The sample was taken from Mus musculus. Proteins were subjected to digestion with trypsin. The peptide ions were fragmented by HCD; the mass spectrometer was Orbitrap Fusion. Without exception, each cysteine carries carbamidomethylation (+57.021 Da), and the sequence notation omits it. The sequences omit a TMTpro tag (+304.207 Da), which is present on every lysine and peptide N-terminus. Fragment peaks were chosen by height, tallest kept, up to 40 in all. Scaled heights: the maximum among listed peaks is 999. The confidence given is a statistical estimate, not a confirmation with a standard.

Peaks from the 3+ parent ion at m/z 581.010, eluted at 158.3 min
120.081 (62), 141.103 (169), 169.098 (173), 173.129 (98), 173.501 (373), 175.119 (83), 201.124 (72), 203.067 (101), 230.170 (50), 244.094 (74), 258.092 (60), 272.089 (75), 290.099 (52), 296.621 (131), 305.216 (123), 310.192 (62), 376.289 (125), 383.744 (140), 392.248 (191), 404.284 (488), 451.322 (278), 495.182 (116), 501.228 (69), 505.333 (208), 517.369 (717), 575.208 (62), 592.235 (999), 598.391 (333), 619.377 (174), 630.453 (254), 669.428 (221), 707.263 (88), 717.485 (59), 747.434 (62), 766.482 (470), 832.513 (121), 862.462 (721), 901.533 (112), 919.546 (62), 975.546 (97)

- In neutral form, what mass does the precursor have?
  1740.008 Da, calculated as (m/z − 1.00728) × 3.

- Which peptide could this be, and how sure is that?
  SLNQDIPAFK (99%)

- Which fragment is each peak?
  120.081: imm F; 305.216: cleaved tag; 383.744: y4++; 392.248: b1+; 451.322: y1+; 505.333: b2+; 598.391: y2+; 619.377: b3+; 669.428: y3+; 747.434: b4+; 766.482: y4+; 862.462: b5+; 975.546: b6+